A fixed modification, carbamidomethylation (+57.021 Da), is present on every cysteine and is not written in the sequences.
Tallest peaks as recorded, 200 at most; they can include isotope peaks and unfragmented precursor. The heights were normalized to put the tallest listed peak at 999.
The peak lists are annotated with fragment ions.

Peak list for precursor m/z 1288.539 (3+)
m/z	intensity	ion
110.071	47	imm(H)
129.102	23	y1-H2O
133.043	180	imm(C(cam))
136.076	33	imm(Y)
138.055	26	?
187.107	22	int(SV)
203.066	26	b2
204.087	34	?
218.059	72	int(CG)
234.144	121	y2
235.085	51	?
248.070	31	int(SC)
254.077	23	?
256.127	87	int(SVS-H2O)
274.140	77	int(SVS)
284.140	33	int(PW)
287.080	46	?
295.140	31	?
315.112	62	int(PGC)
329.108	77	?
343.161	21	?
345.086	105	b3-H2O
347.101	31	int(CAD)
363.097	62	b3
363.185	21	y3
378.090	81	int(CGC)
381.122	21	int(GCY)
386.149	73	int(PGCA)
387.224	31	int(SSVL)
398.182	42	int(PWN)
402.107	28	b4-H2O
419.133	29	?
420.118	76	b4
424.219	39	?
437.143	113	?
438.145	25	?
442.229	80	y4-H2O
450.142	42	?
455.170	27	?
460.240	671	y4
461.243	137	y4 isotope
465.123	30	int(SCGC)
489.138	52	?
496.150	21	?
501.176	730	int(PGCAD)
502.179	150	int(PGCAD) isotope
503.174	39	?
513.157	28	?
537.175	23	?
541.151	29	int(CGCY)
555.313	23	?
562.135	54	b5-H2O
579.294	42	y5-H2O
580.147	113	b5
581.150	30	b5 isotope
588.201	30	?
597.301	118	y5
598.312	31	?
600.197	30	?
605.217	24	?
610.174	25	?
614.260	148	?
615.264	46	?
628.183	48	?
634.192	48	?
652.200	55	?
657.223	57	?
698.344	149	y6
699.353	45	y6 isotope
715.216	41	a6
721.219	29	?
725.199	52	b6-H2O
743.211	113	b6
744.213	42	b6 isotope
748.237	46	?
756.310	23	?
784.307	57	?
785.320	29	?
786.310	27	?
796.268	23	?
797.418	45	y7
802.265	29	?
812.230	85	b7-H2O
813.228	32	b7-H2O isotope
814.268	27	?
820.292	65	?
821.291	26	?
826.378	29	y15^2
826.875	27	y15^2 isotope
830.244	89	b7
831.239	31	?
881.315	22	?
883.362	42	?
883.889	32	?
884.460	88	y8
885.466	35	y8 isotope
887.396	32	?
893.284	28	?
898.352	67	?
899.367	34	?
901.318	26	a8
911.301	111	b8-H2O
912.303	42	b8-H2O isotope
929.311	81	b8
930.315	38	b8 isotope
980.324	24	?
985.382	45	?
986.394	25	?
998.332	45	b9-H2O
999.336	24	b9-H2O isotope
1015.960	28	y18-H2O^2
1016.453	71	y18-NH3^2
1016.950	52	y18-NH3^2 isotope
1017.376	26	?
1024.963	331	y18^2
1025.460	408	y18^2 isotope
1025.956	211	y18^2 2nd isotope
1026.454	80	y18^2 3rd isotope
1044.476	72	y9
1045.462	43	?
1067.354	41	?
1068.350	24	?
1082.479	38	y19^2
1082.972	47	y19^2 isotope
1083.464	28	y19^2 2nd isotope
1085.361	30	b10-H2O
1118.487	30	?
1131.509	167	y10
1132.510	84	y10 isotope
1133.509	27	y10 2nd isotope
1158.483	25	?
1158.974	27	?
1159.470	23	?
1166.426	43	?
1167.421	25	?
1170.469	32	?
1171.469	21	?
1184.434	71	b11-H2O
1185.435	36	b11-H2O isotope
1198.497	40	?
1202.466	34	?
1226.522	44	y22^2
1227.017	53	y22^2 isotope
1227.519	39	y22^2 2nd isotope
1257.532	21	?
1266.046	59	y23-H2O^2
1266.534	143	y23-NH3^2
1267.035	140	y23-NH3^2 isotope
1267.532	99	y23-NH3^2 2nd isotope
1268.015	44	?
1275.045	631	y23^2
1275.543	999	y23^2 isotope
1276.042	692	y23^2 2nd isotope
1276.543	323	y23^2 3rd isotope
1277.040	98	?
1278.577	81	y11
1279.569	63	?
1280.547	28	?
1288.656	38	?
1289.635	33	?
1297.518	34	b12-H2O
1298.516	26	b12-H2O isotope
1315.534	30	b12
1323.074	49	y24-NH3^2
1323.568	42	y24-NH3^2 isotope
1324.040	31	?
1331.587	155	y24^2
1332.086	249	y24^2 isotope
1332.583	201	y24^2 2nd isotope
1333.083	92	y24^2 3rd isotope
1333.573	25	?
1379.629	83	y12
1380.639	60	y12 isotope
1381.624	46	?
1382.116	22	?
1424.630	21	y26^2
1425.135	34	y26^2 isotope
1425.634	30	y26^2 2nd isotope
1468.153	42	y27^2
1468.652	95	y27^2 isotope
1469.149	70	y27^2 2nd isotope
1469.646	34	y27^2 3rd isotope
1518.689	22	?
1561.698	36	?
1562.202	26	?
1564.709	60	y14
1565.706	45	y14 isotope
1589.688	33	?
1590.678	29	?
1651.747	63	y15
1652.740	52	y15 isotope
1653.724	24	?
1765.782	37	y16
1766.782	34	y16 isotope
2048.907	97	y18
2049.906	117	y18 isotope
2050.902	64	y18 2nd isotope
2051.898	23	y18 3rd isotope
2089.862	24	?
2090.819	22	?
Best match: DSCGCYSVSSVLPGCADPWNSGQTFSCSVTHPESK (confident, 99%)
Elemental formula: C160H239N45O59S4
Monoisotopic mass: 3862.5968 Da
Explained intensity: 79%
Observed mass: 3862.595 Da

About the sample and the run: Proteins were proteolysed with trypsin. The instrument was Orbitrap Exploris 480.